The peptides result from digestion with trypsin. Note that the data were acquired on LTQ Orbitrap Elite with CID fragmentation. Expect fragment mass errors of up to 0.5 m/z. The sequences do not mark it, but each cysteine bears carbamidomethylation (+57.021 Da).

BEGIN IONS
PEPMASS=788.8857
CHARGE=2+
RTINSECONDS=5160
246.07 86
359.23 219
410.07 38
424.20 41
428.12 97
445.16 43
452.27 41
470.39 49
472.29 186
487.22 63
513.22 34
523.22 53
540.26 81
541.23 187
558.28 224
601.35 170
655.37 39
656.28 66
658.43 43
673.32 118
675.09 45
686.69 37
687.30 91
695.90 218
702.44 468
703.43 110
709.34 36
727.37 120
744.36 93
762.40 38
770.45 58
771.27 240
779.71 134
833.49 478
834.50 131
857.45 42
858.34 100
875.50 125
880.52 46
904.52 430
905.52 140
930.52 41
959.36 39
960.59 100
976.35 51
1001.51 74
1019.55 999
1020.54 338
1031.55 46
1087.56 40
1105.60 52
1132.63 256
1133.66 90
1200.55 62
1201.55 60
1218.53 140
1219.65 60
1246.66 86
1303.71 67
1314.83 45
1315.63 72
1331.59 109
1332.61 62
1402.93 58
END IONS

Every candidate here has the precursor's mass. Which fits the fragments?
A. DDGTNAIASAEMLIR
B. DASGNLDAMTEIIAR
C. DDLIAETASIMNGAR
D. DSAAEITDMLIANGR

B. b and y ions matched: 3 for A, 23 for B, 4 for C and 3 for D.

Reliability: 99%
Peak identities: y9 = 1019.55 | y7 = 833.49 | y6 = 702.44 | y8 = 904.52 | y9 M+1 = 1020.54 | y10 = 1132.63 | b6 = 558.28 | y3 = 359.23 | y13++ = 695.90 | b6-NH3 = 541.23 | y4 = 472.29 | y5 = 601.35 | y8 M+1 = 905.52 | b12 = 1218.53 | precursor-H2O++ = 779.71 | y7 M+1 = 834.50 | b9 = 875.50 | b8-NH3 = 727.37 | b7 = 673.32 | y6 M+1 = 703.43 | b13 = 1331.59 | b9-NH3 = 858.34 | b5-NH3 = 428.12 | b8 = 744.36 | y10 M+1 = 1133.66 | a3 or y2 = 246.07 | y11 = 1246.66 | b6-H2O = 540.26 | y9-H2O = 1001.51 | y12 = 1303.71 | b7-NH3 = 656.28 | b13 M+1 = 1332.61 | b12-H2O = 1200.55 | b12 M+1 = 1219.65 | b11 = 1105.60 | b10 = 976.35 | b5 = 445.16 | b9-H2O = 857.45 | b11-H2O = 1087.56 | b7-H2O = 655.37 | b10-NH3 = 959.36